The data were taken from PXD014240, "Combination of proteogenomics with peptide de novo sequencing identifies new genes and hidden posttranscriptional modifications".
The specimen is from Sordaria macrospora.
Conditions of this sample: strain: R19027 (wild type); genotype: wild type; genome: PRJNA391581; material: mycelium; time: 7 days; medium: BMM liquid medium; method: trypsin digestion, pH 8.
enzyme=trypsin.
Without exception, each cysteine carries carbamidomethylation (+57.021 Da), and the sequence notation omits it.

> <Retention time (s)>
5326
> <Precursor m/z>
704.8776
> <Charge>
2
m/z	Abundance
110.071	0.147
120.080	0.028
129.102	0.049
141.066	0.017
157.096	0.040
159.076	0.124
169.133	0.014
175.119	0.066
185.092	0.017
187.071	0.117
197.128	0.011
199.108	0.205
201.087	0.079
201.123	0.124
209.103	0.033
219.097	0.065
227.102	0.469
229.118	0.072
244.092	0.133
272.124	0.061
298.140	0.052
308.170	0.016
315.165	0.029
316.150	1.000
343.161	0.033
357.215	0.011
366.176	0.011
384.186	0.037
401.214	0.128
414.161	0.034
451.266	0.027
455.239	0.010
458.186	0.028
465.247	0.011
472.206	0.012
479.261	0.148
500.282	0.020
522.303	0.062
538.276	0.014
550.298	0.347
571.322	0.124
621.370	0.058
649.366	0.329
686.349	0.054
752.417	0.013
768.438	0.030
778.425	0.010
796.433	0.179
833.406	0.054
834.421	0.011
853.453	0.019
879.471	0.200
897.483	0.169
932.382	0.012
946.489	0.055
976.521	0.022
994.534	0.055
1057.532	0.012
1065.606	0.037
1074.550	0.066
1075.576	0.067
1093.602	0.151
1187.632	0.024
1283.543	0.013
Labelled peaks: 219.097 (y2); 316.150 (y3); 229.118 (b2); 479.261 (b4); 550.298 (b5); 649.366 (b6); 796.433 (b7); 897.483 (b8); 994.534 (b9); 1093.602 (b10); 201.087 (y2-H2O); 298.140 (y3-H2O); 778.425 (b7-H2O); 879.471 (b8-H2O); 976.521 (b9-H2O); 201.123 (a2); 451.266 (a4); 522.303 (a5); 621.370 (a6); 768.438 (a7); 1065.606 (a10); 169.133 (internal PV-CO); 197.128 (internal PV); 199.108 (internal TP); 209.103 (internal HA); 227.102 (internal PE); 308.170 (internal HAV); 455.239 (internal HAVF); 110.071 (imm(H)); 120.080 (imm(F))
Top hit: DLLHAVFTPVPEA, probability 99%
Chemical formula: C66H101N15O19
Theoretical neutral mass: 1407.7398 Da
Precursor error: +0.6 ppm
Intensity explained: 73%
Bonds covered: 9 of 12
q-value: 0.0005
Precursor neutral mass: 1407.741 Da
Residues the ladder does not order: D1-L2, L3-H4, E12-A13